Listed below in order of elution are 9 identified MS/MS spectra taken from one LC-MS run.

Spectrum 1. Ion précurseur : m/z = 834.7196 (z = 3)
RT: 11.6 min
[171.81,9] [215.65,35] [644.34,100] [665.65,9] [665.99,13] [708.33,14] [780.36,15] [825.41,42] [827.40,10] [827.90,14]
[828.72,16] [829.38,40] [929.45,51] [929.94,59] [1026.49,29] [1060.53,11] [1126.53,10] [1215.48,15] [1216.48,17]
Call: YSEAGHGFHNDARPASHHPTSAR
Estimated probability: 90%
Alternative assignments: nothing close
Explained intensity: 54%
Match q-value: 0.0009
Order not fixed by the main ion series: Y1-S2, E3-A4, G5-H6, G7-F8, H9-D11, A12-R13, P14-R23
Fragment assignments:
644.34	y12²⁺
827.40	y15²⁺
827.90	y15²⁺+i
828.72	precursor-H2O³⁺
929.45	y17²⁺
1026.49	y19²⁺
1060.53	y10
1126.53	y21²⁺
1215.48	b11
1216.48	b11+i

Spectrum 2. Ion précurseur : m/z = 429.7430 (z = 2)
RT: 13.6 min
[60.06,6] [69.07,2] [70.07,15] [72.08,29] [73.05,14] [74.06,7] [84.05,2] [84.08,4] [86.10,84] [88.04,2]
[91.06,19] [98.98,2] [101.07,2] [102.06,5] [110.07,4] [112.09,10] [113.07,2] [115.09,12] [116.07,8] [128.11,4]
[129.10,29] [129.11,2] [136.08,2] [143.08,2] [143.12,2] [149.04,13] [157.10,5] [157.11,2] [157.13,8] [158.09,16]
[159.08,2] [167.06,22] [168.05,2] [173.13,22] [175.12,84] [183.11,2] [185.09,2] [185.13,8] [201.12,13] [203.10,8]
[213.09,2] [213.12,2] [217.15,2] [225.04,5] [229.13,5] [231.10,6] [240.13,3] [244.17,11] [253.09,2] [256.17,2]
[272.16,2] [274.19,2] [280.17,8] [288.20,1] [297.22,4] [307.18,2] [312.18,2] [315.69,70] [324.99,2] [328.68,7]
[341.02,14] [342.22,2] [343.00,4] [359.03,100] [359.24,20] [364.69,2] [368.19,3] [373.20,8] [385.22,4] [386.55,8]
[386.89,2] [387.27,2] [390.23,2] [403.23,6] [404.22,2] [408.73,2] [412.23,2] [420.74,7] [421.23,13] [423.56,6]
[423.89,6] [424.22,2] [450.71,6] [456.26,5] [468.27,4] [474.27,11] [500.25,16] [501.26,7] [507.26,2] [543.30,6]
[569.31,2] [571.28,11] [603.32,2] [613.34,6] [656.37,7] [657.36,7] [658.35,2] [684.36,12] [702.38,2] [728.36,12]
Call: IDRDALR
Estimated probability: 90%
Alternative assignments: nothing close
Explained intensity: 47%
Order not fixed by the main ion series: none
Fragment assignments:
86.10	L/I immonium
88.04	D immonium
112.09	R-NH3 immonium
129.11	R immonium
157.11	y1-H2O
157.13	int AL-CO
158.09	y1-NH3
175.12	y1
185.13	int AL
201.12	a2
229.13	y4-NH3²⁺
288.20	y2
307.18	y5-NH3²⁺
315.69	y5²⁺
342.22	y3-NH3
359.24	y3
364.69	y6-NH3²⁺
368.19	b3-NH3
373.20	y6²⁺
385.22	b3
420.74	precursor-H2O²⁺
421.23	precursor-NH3²⁺
456.26	y4-H2O
474.27	y4
500.25	b4
571.28	b5
613.34	y5-NH3
656.37	a6
684.36	b6
728.36	y6-NH3

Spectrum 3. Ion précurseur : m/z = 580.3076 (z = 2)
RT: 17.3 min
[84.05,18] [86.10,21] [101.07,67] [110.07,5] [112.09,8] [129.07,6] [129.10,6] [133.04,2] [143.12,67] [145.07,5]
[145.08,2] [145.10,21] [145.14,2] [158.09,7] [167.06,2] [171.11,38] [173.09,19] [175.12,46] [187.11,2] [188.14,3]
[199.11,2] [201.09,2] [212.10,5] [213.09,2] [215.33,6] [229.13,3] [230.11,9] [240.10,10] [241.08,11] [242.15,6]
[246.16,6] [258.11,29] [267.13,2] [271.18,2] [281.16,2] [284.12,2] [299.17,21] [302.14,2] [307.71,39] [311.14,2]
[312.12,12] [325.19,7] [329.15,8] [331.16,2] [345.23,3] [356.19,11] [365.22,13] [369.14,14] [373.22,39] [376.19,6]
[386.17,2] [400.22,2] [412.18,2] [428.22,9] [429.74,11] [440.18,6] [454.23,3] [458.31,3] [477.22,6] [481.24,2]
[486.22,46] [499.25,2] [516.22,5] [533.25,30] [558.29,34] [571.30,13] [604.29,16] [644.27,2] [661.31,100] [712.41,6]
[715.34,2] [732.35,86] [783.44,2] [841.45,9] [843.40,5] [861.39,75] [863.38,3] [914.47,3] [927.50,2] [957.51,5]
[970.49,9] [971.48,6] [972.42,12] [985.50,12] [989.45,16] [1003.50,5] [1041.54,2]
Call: TAEEDRLVAR
Estimated probability: 99%
Alternative assignments: nothing close
Explained intensity: 23%
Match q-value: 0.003
Order not fixed by the main ion series: T1-A2
Fragment assignments:
84.05	E-H2O immonium
86.10	L/I immonium
112.09	R-NH3 immonium
145.10	a2
158.09	y1-NH3
173.09	b2
175.12	y1
229.13	y2-NH3
246.16	y2
284.12	b3-H2O
302.14	b3
307.71	y5²⁺
345.23	y3
365.22	y6²⁺
429.74	y7²⁺
458.31	y4
571.30	precursor-H2O²⁺
712.41	y6-NH3
841.45	y7-NH3
914.47	b8
970.49	y8-NH3
985.50	b9
1041.54	y9-NH3
Likely co-fragmented peptide: GLQEAGAC[Carbamidomethyl]PTR [z=2] - b2 171.11, b3 299.17, y3 373.22, b4 428.22, b5 499.25, y4 533.25, y5 604.29, y6 661.31, y7 732.35, y8 861.39, y9 989.45

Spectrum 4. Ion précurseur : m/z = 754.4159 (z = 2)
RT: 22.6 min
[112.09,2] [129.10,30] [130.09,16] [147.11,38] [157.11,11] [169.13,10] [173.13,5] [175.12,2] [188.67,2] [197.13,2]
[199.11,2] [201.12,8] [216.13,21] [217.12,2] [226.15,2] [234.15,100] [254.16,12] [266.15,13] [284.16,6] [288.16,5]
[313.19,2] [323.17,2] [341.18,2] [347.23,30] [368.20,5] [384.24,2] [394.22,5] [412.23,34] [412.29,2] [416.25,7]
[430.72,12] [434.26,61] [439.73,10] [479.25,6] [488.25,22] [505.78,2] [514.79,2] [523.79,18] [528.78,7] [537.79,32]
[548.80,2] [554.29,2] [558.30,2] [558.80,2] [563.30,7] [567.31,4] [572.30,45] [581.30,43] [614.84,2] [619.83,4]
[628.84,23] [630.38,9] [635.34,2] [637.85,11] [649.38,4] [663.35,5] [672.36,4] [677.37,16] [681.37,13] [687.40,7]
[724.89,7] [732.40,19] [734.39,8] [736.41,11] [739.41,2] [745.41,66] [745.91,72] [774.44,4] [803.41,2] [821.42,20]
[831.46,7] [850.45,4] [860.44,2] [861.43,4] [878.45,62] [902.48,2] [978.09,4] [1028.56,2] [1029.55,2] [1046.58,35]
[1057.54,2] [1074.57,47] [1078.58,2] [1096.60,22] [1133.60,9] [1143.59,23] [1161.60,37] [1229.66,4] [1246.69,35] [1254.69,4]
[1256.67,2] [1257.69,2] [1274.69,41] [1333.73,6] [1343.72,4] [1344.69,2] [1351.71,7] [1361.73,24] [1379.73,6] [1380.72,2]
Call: RPGTPPAGSGPVSLSK
Estimated probability: 99%
Alternative assignments: nothing close
Explained intensity: 88%
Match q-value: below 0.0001
Order not fixed by the main ion series: R1-P2, G3-T4, P5-A7
Fragment assignments:
112.09	R-NH3 immonium
129.10	y1-H2O
130.09	y1-NH3
147.11	y1
169.13	int PV-CO
173.13	int SL-CO
197.13	int PV
199.11	int TP
201.12	int SL
216.13	y2-H2O
217.12	y2-NH3
234.15	y2
254.16	b2
266.15	int PPA
284.16	int PVS
288.16	int SLS
323.17	int PPAG
341.18	int SGPV
347.23	y3
384.24	a4
394.22	b4-H2O
412.23	b4
416.25	y4-H2O
430.72	b10-H2O²⁺
434.26	y4
439.73	b10²⁺
479.25	b11-H2O²⁺
488.25	b11²⁺
537.79	b12²⁺
548.80	y12²⁺
572.30	b13-H2O²⁺
581.30	b13²⁺
628.84	b14-H2O²⁺
630.38	y6
637.85	b14²⁺
649.38	a7
672.36	b15-H2O²⁺
677.37	b7
681.37	b15²⁺
687.40	y7
734.39	b8
745.41	precursor-H2O²⁺
745.91	precursor-NH3²⁺
774.44	y8
821.42	b9
831.46	y9
850.45	a10
860.44	b10-H2O
861.43	b10-NH3
878.45	b10
1046.58	a12
1057.54	b12-NH3
1074.57	b12
1096.60	y12
1133.60	a13
1143.59	b13-H2O
1161.60	b13
1246.69	a14
1256.67	b14-H2O
1257.69	b14-H2O+i
1274.69	b14
1333.73	a15
1343.72	b15-H2O
1344.69	b15-NH3
1361.73	b15

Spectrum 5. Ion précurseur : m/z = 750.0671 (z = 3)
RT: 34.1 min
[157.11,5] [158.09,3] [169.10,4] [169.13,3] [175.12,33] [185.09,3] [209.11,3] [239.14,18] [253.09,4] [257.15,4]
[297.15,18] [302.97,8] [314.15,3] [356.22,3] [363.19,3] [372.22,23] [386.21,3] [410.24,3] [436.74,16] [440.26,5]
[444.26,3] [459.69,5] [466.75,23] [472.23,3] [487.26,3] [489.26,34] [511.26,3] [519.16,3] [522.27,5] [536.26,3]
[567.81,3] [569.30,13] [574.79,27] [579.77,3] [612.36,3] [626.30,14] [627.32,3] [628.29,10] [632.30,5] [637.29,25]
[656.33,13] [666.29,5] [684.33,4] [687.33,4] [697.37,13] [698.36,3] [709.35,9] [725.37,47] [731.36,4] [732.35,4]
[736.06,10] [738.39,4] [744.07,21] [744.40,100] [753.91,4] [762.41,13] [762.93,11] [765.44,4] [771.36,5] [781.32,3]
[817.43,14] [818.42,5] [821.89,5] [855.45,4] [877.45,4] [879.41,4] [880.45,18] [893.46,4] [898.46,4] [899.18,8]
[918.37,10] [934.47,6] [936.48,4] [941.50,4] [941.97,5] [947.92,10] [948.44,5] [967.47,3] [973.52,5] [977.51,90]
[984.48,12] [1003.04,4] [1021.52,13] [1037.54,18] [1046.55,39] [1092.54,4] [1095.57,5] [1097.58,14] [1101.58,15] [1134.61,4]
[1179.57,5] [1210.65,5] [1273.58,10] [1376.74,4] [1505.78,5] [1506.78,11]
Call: RSGGGGPGVPAQILEENQGLRR
Estimated probability: 99%
Alternative assignments: nothing close
Explained intensity: 46%
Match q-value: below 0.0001
Order not fixed by the main ion series: P7-G8, P10-A11, L14-E15, N17-R21
Fragment assignments:
157.11	y1-H2O
158.09	y1-NH3
169.10	int PA
175.12	y1
297.15	int PAQ
356.22	int ILE
363.19	b9²⁺
372.22	y6²⁺
436.74	y7²⁺
472.23	b6
511.26	b12²⁺
567.81	b13²⁺
612.36	y5-NH3
626.30	b8
697.37	a9
725.37	b9
744.07	precursor-H2O³⁺
744.40	precursor-NH3³⁺
753.91	y13-NH3²⁺
762.41	y13²⁺
855.45	y7-NH3
893.46	b11
984.48	y8-NH3
1003.04	y20²⁺
1021.52	b12
1037.54	b21²⁺
1046.55	y21²⁺
1097.58	y9-NH3
1134.61	b13
1210.65	y10-NH3
1376.74	b15
1505.78	b16
1506.78	y13-NH3

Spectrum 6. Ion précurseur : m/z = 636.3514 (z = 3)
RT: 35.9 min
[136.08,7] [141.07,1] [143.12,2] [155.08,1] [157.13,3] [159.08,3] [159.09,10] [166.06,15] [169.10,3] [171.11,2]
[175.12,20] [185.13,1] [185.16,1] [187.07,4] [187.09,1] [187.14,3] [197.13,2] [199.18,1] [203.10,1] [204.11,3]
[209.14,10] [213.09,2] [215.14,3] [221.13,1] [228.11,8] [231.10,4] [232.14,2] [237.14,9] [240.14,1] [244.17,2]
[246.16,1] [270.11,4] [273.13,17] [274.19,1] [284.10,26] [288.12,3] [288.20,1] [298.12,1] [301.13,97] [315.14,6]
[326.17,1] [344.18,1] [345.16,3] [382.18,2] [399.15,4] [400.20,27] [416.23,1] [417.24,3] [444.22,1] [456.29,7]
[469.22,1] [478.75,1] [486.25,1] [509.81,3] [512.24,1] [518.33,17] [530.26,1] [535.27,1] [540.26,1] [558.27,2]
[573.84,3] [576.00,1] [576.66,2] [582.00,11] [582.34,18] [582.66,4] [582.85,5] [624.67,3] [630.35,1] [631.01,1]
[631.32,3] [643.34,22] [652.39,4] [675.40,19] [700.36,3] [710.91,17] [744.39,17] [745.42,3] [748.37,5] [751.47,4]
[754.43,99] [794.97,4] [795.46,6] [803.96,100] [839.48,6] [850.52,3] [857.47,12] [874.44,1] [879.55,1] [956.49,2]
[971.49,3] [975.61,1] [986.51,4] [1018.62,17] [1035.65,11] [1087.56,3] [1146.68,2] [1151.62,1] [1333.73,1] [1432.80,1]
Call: YHVSAWQPAVVGRPAIR
Estimated probability: 99%
Alternative assignments: nothing close
Explained intensity: 69%
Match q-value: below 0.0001
Order not fixed by the main ion series: W6-Q7, P8-R13, P14-A15
Fragment assignments:
136.08	Y immonium
141.07	int SA-H2O
143.12	int AV-CO
157.13	int AI-CO
159.08	int SA
159.09	W immonium
169.10	int PA
171.11	int AV
175.12	y1
185.13	int AI
209.14	int HV-CO
237.14	int HV
273.13	a2
288.20	y2
301.13	b2
315.14	int WQ
345.16	int SAW
382.18	b3-H2O
400.20	b3
444.22	int VSAW
456.29	y4
469.22	b4-H2O
509.81	y10-NH3²⁺
512.24	b9-NH3²⁺
518.33	y10²⁺
540.26	b5-H2O
558.27	b5
573.84	y11-NH3²⁺
582.00	y16³⁺
630.35	precursor-H2O³⁺
652.39	y6-NH3
675.40	y12²⁺
710.91	y13²⁺
745.42	y14-H2O²⁺
754.43	y14²⁺
803.96	y15²⁺
850.52	y8-NH3
1018.62	y10-NH3
1035.65	y10
1146.68	y11-NH3

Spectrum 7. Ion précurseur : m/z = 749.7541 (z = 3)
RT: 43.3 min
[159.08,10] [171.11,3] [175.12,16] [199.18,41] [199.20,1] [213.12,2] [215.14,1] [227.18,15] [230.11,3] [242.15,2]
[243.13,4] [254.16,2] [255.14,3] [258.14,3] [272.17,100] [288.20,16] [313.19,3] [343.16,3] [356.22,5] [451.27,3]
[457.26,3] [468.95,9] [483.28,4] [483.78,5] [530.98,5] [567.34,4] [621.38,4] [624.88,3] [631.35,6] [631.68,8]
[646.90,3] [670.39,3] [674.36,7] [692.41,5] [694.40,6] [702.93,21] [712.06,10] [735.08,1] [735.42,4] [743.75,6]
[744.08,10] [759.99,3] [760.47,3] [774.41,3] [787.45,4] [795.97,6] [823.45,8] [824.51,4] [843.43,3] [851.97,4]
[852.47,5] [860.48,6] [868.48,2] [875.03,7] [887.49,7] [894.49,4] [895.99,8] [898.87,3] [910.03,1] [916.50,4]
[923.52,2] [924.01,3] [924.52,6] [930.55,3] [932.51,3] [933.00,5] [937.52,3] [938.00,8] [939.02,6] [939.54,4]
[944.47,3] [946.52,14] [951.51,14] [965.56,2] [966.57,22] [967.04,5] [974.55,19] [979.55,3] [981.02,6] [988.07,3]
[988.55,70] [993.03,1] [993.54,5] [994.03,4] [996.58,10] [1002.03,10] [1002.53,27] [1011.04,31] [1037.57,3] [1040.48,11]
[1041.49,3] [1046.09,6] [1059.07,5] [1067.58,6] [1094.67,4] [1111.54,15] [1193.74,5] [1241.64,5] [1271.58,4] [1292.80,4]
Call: IIETAEADLGRIPPLRTEPR
Estimated probability: 99%
Alternative assignments: nothing close
Explained intensity: 60%
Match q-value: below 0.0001
Order not fixed by the main ion series: A7-D8, L9-I12, P13-E18
Fragment assignments:
171.11	int LG
175.12	y1
199.18	a2
215.14	int IE-CO
227.18	b2
243.13	int IE
254.16	y2-H2O
255.14	y2-NH3
272.17	y2
356.22	b3
457.26	b4
483.28	y8²⁺
631.35	y17³⁺
631.68	y17³⁺+i
674.36	y18³⁺
694.40	y12-NH3²⁺
702.93	y12²⁺
712.06	y19³⁺
743.75	precursor-H2O³⁺
744.08	precursor-NH3³⁺
787.45	y14-NH3²⁺
795.97	y14²⁺
851.97	y15-NH3²⁺
852.47	y15-NH3²⁺+i
860.48	y15²⁺
887.49	y16-NH3²⁺
895.99	y16²⁺
937.52	y17-H2O²⁺
938.00	y17-NH3²⁺
946.52	y17²⁺
965.56	y8
979.55	b18-H2O²⁺
988.55	b18²⁺
1002.03	y18-H2O²⁺
1002.53	y18-NH3²⁺
1011.04	y18²⁺
1059.07	y19-NH3²⁺
1067.58	y19²⁺
Likely co-fragmented peptide: SAVDQTEIIVVKPAKGPIDLR [z=3] - b2 159.08, b3 258.14, y2 288.20, y6 670.39, y10 1094.67, y11 1193.74, y12 1292.80

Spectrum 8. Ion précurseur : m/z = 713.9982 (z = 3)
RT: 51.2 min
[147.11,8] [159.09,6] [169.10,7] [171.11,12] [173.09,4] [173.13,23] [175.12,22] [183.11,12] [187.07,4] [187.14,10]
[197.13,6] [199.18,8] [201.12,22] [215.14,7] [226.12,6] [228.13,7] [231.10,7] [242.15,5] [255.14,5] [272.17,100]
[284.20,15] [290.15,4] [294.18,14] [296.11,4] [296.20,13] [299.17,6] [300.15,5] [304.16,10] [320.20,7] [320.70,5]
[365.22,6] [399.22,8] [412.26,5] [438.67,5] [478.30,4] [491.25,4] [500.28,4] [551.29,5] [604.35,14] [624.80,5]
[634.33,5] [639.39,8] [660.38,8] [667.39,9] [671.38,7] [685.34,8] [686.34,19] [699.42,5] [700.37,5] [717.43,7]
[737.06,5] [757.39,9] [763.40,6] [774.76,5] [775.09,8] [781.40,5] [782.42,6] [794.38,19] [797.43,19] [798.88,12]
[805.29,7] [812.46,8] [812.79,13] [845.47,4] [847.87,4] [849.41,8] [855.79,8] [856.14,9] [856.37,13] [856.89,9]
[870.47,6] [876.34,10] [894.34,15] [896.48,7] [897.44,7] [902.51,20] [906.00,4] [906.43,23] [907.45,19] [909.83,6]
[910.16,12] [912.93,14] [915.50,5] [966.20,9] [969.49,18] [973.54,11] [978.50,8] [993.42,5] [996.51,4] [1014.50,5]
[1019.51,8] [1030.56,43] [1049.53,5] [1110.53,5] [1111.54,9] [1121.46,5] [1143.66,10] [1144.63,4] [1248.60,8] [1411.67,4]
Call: TPDSDGYSAVQLGYGEIDPR
Estimated probability: 90%
Alternative assignments: nothing close
Explained intensity: 25%
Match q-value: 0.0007
Order not fixed by the main ion series: T1-A9, G15-E16, I17-D18
Fragment assignments:
171.11	a2
175.12	y1
255.14	y2-NH3
272.17	y2
300.15	int GEI
500.28	y4
686.34	y6
805.29	b8-H2O
849.41	y7
876.34	b9-H2O
894.34	b9
906.43	y8
993.42	b10
1019.51	y9
1121.46	b11

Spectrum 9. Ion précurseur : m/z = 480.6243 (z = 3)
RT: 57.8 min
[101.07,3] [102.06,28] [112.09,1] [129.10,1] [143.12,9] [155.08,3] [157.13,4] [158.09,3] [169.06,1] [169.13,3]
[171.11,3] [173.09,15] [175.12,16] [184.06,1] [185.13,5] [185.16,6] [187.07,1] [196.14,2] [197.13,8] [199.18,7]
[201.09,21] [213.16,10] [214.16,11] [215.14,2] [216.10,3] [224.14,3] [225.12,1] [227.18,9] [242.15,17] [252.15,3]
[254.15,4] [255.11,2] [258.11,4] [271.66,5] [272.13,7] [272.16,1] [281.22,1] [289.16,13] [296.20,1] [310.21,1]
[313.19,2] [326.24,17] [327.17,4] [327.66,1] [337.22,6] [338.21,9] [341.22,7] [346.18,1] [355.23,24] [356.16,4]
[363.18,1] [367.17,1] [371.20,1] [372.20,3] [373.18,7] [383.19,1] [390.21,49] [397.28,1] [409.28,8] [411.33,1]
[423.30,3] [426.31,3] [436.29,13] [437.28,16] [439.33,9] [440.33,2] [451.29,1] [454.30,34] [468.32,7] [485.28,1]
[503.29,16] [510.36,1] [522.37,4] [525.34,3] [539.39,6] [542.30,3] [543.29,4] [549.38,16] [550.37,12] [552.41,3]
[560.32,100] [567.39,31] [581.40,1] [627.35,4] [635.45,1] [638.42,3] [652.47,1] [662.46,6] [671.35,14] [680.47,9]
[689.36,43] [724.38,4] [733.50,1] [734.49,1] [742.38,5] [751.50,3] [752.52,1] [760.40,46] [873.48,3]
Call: QILVLIAEGLTNR
Estimated probability: 99%
Alternative assignments: nothing close
Explained intensity: 88%
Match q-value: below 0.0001
Order not fixed by the main ion series: Q1-I2
Fragment assignments:
101.07	a1
102.06	E immonium
112.09	R-NH3 immonium
143.12	int GL-CO
157.13	int IA-CO
158.09	y1-NH3
169.06	int EG-H2O
171.11	int GL
173.09	int AE-CO
175.12	y1
185.13	int IA
185.16	int LV-CO
187.07	int EG
197.13	int LT-H2O
199.18	int IL-CO
201.09	int AE
213.16	int LV
214.16	a2
215.14	int LT
216.10	int TN
224.14	b2-H2O
225.12	b2-NH3
227.18	int IL
242.15	b2
252.15	y4²⁺
254.15	int GLT-H2O
258.11	int AEG
271.66	y5-H2O²⁺
272.13	y2-NH3
272.16	int GLT
289.16	y2
326.24	int ILV
337.22	b3-H2O
338.21	b3-NH3
355.23	b3
372.20	y3-H2O
373.18	y3-NH3
390.21	y3
397.28	int VLIA
426.31	a4
436.29	b4-H2O
437.28	b4-NH3
439.33	int ILVL
454.30	b4
485.28	y4-H2O
503.29	y4
539.39	a5
542.30	y5-H2O
543.29	y5-NH3
549.38	b5-H2O
560.32	y5
567.39	b5
652.47	a6
662.46	b6-H2O
671.35	y6-H2O
680.47	b6
689.36	y6
733.50	b7-H2O
742.38	y7-H2O
751.50	b7
760.40	y7
873.48	y8

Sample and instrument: The sample was taken from Frankia alni ACN14a. The protease used was trypsin. The instrument in this experiment was Q Exactive.